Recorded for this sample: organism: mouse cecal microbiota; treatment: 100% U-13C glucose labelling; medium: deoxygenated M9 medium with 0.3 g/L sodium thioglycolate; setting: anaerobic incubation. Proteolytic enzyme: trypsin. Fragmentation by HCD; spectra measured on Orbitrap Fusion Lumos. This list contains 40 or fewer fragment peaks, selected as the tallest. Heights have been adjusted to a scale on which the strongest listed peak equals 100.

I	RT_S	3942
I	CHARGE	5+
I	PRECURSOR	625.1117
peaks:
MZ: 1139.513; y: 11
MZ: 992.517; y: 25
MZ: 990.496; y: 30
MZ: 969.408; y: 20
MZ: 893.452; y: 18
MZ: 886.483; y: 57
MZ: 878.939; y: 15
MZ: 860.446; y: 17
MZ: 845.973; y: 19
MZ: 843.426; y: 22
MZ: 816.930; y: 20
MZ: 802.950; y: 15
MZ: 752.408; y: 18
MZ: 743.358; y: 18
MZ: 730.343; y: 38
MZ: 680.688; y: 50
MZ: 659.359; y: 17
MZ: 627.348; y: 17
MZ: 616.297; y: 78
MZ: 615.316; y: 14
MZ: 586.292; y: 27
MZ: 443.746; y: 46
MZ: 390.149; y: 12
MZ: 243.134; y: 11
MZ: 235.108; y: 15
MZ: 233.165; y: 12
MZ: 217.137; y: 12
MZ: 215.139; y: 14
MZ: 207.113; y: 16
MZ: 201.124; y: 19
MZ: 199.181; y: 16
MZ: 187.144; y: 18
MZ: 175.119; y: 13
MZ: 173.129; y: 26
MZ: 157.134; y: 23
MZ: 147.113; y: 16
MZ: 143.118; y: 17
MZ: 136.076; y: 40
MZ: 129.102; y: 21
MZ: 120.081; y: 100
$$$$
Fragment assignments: 120.081 = immonium F, 680.688 = y19^3, 136.076 = immonium Y, 586.292 = y16^3, 969.408 = b9, 743.358 = y13^2, 878.939 = y16^2, 175.119 = y1, 1139.513 = b11
Putative peptide: GAYRFDGDSLGILSAIHEQSSDIDRGVSR
Confidence: 60%
Also possible: other 40%
Precursor neutral mass: 3120.522 Da
Looks chimeric with: QMFLDYFASK/2 at m/z 625.30, with 147.113 = y1, 615.316 = y5, 730.343 = y6, 843.426 = y7, 990.496 = y8